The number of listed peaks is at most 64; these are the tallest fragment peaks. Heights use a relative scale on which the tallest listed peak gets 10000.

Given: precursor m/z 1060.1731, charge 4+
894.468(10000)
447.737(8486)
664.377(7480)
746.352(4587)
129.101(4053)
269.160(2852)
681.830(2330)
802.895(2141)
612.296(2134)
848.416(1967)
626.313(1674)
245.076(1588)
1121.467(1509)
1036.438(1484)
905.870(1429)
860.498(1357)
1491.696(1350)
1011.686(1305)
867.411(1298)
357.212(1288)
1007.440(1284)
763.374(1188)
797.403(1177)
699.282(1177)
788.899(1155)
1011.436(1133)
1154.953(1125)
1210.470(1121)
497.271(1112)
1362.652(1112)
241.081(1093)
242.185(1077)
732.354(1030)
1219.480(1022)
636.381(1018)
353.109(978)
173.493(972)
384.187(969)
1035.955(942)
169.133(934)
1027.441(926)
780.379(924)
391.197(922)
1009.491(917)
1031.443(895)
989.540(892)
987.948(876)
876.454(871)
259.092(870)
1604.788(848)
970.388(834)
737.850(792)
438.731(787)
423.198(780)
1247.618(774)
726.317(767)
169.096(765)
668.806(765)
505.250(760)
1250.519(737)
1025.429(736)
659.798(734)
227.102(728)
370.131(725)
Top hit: LKDLGHPVEEEDELES(+79.97)GDQEDEDDES(+79.97)EDPGKDLDHI
Match probability: 0.99
Molecular formula: C167H255N43O82P2 | Error: +1.2 ppm | Matched intensity: 67% | Bonds covered: 16 of 35 | Measured neutral mass: 4236.663 Da | Residues the ladder does not order: L1-K2, L4-H6, P7-V8, S16-E27, P29-K31, H35-I36
Explained peaks: int. EE-18 at 241.081, b2 at 242.185, int. ED at 245.076, int. EE at 259.092, y2 at 269.160, b3 at 357.212, y3 at 384.187, int. DLGH at 423.198, y8-18(2+) at 438.731, y8(2+) at 447.737, y4 at 497.271, y9(2+) at 505.250, y5 at 612.296, int. PGKDLD at 626.313, a6 at 636.381, b6 at 664.377, y12-98(2+) at 668.806, b12(2+) at 681.830, int. PVEEED at 699.282, y13-98(2+) at 726.317, b13(2+) at 746.352, y7-17 at 780.379, b14(2+) at 802.895, b8 at 860.498, b15(2+) at 867.411, y8-18 at 876.454, y8 at 894.468, y16-98(2+) at 905.870, b18-98(2+) at 987.948, b9 at 989.540, y9 at 1009.491, b11 at 1247.618, b12 at 1362.652, b13 at 1491.696, b14 at 1604.788

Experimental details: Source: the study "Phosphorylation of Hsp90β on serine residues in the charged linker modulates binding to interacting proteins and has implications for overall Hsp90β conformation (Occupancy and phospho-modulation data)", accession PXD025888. Material from Homo sapiens was analysed. Instrument: Orbitrap Fusion.